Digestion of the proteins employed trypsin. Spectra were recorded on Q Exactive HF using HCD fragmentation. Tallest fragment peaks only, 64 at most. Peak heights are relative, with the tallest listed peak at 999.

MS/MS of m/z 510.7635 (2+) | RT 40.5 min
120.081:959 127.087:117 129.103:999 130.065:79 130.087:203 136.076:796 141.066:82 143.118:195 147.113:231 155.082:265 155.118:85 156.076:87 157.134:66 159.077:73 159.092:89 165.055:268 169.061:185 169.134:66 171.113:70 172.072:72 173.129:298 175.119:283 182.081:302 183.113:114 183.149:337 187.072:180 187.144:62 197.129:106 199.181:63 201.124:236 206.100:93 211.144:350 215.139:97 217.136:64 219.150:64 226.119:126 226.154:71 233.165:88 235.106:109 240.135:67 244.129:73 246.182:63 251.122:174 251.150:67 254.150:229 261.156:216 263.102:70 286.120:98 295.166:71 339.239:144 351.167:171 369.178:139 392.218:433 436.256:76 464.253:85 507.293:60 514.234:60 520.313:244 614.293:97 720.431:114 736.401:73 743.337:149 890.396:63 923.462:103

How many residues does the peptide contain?
A total of 9 residues.

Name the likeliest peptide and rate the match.
  PGMLDFVNK (0.99)

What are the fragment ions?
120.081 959 Imm-F
127.087 117 a2
129.103 999 y1-H2O
130.065 79 ?
130.087 203 y1-NH3
136.076 796 ?
141.066 82 ?
143.118 195 ?
147.113 231 y1
155.082 265 b2
155.118 85 ?
156.076 87 ?
157.134 66 ?
159.077 73 ?
159.092 89 ?
165.055 268 ?
169.061 185 ?
169.134 66 ?
171.113 70 ?
172.072 72 ?
173.129 298 ?
175.119 283 ?
182.081 302 ?
183.113 114 ?
183.149 337 ?
187.072 180 ?
187.144 62 ?
197.129 106 ?
199.181 63 ?
201.124 236 ?
206.100 93 ?
211.144 350 ?
215.139 97 ?
217.136 64 ?
219.150 64 ?
226.119 126 ?
226.154 71 ?
233.165 88 ?
235.106 109 ?
240.135 67 ?
244.129 73 y2-NH3
246.182 63 ?
251.122 174 ?
251.150 67 ?
254.150 229 y4²⁺
261.156 216 y2
263.102 70 ?
286.120 98 b3
295.166 71 ?
339.239 144 ?
351.167 171 ?
369.178 139 ?
392.218 433 ?
436.256 76 ?
464.253 85 ?
507.293 60 y4
514.234 60 b5
520.313 244 ?
614.293 97 ?
720.431 114 ?
736.401 73 ?
743.337 149 ?
890.396 63 ?
923.462 103 y8

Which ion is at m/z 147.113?
That peak, m/z 147.113, is y1: the last residue (K), charge 1+.

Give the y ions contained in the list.
y1, y2, y4 and y8.

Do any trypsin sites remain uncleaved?
Missed cleavages: none.